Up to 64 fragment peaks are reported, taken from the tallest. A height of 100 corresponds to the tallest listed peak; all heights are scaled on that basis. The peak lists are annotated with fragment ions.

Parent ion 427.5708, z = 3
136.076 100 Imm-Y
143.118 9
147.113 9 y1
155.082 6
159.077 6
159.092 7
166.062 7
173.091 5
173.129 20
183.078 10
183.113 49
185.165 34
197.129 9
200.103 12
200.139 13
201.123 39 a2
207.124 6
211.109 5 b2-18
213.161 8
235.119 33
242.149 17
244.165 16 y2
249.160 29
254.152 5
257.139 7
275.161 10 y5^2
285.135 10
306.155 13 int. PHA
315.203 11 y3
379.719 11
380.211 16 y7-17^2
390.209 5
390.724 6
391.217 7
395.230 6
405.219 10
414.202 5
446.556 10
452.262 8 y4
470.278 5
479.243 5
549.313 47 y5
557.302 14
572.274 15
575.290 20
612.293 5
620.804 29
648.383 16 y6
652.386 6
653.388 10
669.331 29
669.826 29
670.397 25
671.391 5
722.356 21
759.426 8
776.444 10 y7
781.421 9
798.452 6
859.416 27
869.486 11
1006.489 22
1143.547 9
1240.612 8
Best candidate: EVYLQVPHAPK, 99%
Formula: C60H93N15O16 | Theoretical neutral mass: 1279.6925 Da | Precursor error: -1.5 ppm | Bonds covered: 7 of 10 | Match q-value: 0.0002 | Taxon: Mus musculus | Precursor neutral mass: 1279.691 Da | Residues whose order the peaks leave open: E1-L4
Probably co-isolated: VLSAPPHFHFGQTNR, charge 4, m/z 427.72; its peaks: b2 at 213.161; y3 at 390.209; y5 at 575.290; y6 at 722.356; y7 at 859.416; y8 at 1006.489; y9 at 1143.547

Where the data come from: Taxon: Mus musculus. Proteins were cut into peptides with trypsin. Fragmentation: HCD; instrument: Orbitrap Exploris 480.